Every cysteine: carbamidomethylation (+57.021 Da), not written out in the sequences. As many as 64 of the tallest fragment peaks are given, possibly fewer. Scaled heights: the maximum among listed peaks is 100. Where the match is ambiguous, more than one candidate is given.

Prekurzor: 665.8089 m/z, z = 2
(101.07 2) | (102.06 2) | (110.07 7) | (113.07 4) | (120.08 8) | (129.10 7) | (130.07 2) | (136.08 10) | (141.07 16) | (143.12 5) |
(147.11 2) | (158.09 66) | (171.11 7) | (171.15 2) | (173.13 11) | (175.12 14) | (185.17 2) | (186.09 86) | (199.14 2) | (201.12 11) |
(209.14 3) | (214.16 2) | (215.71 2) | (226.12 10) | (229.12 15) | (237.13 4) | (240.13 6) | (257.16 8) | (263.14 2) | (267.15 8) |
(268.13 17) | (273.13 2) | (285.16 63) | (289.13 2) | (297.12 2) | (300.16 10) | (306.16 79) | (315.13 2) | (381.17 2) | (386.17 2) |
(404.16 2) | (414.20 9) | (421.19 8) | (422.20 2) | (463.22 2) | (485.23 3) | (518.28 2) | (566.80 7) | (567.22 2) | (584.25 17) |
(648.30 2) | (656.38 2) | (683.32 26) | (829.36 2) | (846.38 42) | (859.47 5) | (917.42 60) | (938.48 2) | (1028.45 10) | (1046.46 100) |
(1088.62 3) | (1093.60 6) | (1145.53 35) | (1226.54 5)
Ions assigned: 102.06 imm. E, 136.08 imm. Y, 143.12 int. AV-CO, 158.09 a2, 171.11 int. AV, 175.12 y1, 186.09 b2, 201.12 int. VE-CO, 229.12 int. VE, 257.16 a3, 263.14 int. YV, 267.15 b3-H2O, 268.13 b3-NH3, 285.16 b3, 289.13 y2-NH3, 300.16 int. AVE, 306.16 y2, 404.16 y3-NH3, 414.20 b4, 421.19 y3, 463.22 int. VEAY, 485.23 b5, 567.22 y4-NH3, 584.25 y4, 648.30 b6, 683.32 y5, 846.38 y6, 917.42 y7, 1028.45 y8-H2O, 1046.46 y8, 1145.53 y9
Proposed peptide: NAVEAYVYDMR, probability 0.99
Modifications: none
Monoisotopic mass: 1329.6023 Da
Precursor error: +0.7 ppm
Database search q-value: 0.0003
Stretches of unproven order: N1-A2

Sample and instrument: Sample conditions: organism: Frankia alni; strain: ACN14a. Enzyme: trypsin. Acquisition was done on Q Exactive HF.